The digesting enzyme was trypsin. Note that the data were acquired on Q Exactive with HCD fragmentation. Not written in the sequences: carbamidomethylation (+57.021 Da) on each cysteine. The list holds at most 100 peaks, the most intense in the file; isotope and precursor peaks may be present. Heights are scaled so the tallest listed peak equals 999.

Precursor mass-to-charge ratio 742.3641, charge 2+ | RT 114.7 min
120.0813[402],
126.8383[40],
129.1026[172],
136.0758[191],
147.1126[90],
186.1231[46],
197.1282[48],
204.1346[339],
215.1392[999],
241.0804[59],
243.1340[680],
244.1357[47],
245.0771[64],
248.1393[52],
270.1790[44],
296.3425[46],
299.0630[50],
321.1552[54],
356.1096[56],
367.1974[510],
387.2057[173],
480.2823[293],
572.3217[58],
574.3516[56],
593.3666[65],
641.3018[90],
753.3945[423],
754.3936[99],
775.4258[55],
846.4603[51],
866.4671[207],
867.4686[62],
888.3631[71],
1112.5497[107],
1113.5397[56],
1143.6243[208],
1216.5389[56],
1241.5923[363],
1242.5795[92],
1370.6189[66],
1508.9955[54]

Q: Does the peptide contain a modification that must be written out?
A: None.

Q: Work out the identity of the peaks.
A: [(215.1392, "a2"), (243.1340, "b2"), (367.1974, "y3"), (753.3945, "y6"), (1241.5923, "y10"), (204.1346, "y2"), (480.2823, "y4"), (136.0758, "immonium Y"), (387.2057, "int. LCL"), (129.1026, "y1-H2O"), (1112.5497, "y9"), (754.3936, "y6 13C"), (147.1126, "y1"), (593.3666, "y5"), (245.0771, "int. ED"), (244.1357, "b2 13C"), (186.1231, "y2-H2O")]

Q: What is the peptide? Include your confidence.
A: LEEDMLCLLYGK
How sure: 99%

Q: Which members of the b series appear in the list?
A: b2.